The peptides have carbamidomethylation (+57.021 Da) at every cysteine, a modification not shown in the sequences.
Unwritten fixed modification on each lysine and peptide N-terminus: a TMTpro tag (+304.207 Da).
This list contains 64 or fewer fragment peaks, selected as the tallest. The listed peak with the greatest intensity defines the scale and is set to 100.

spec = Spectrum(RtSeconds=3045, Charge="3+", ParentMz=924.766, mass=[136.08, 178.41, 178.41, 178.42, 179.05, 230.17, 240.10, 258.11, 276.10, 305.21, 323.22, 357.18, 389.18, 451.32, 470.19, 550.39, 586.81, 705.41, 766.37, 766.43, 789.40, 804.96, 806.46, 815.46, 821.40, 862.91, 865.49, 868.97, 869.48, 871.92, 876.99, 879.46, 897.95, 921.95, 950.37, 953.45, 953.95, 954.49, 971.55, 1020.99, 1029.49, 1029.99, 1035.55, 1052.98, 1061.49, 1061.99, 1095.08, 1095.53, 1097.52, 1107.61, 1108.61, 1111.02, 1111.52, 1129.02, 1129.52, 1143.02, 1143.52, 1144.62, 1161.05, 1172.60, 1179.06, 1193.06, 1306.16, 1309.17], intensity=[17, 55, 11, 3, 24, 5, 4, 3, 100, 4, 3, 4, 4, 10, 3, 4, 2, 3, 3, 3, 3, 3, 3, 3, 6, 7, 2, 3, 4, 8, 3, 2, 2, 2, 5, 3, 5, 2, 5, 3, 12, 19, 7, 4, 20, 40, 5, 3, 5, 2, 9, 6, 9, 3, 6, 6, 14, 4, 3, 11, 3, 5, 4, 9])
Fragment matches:
136.08	Imm-Y
179.05	y1
240.10	int QE-H2O
258.11	int QE
276.10	y2
305.21	tag ion
389.18	y3
470.19	int PDQE
586.81	b8++
766.37	b4
815.46	b5-CH4SO
821.40	b12++
862.91	b13-H2O++
871.92	b13++
879.46	b5
953.45	b14++
953.95	b14++ 13C
971.55	b7-CH4SO
1035.55	b7
1052.98	b16-NH3++
1061.49	b16++
1061.99	b16++ 13C
1108.61	b8-CH4SO
1143.02	b17++
1143.52	b17++ 13C
1144.62	a8
1172.60	b8
Rank 1: GM[Oxidation]QELGVHPDQETYTDYVIPC
Est. probability: 0.99
Modified residues: oxidation on M2; Intensity explained: 59%; Bonds covered: 12 of 20; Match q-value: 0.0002; Protein: Leucine-rich PPR motif-containing protein, mitochondrial (LRPPRC, P42704); Residues the ladder does not order: G1-E4, G6-V7, P9-E12, T15-D16

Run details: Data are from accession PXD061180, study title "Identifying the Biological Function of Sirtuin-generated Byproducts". The sample originates from Homo sapiens. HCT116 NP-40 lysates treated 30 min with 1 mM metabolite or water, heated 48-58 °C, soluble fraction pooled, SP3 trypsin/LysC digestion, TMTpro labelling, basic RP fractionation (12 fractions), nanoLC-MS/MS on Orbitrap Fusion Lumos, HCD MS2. Cleaved with trypsin. Instrument: Orbitrap Fusion Lumos, HCD.